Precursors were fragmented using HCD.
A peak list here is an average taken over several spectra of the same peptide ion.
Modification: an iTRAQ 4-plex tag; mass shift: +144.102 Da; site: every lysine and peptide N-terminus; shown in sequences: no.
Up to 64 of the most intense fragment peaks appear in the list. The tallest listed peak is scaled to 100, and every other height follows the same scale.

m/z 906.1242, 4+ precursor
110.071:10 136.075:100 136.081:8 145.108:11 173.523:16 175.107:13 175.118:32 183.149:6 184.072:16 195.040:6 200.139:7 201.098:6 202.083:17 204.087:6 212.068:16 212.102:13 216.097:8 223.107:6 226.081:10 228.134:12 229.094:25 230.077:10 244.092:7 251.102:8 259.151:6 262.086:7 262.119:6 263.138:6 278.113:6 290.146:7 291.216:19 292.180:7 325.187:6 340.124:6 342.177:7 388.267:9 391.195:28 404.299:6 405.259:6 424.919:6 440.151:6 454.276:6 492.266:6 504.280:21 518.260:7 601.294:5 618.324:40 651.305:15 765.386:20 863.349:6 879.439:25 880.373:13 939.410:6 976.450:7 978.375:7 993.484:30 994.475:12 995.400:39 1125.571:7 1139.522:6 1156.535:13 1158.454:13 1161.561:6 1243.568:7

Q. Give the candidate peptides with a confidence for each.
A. FNNMNDDYSNQNNM(+15.99)NSNSNSYNNFNITDR
Posterior probability: 99%

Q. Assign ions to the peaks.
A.
| m/z | ion |
|---|---|
| 136.075 | Imm-Y |
| 145.108 | cleaved tag |
| 175.118 | y1 |
| 184.072 | int(SN-H2O) |
| 200.139 | int(NI-CO) |
| 201.098 | int(NN-CO) |
| 202.083 | int(SN) |
| 223.107 | int(YS-CO) |
| 228.134 | int(NI) |
| 229.094 | int(NN) |
| 230.077 | int(ND) |
| 251.102 | int(YS) |
| 262.086 | int(NM(+15.99)) |
| 262.119 | int(NF) |
| 278.113 | int(YN) |
| 290.146 | y2 |
| 292.180 | b1 |
| 391.195 | y3 |
| 492.266 | a3 |
| 504.280 | y4 |
| 601.294 | y5-NH3 |
| 618.324 | y5 |
| 651.305 | b4 |
| 765.386 | y6 |
| 863.349 | b6-NH3 |
| 879.439 | y7 |
| 880.373 | b6 |
| 976.450 | y8-NH3 |
| 978.375 | b7-NH3 |
| 993.484 | y8 |
| 994.475 | y8 isotope |
| 995.400 | b7 |
| 1139.522 | y9-NH3 |
| 1156.535 | y9 |
| 1158.454 | b8 |
| 1243.568 | y10 |

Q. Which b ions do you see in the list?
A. b1, b4, b6, b7 and b8.

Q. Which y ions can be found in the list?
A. y1, y2, y3, y4, y5, y6, y7, y8, y9 and y10.

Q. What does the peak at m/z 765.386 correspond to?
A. m/z 765.386 is y6: the last 6 residues (FNITDR), charge 1+.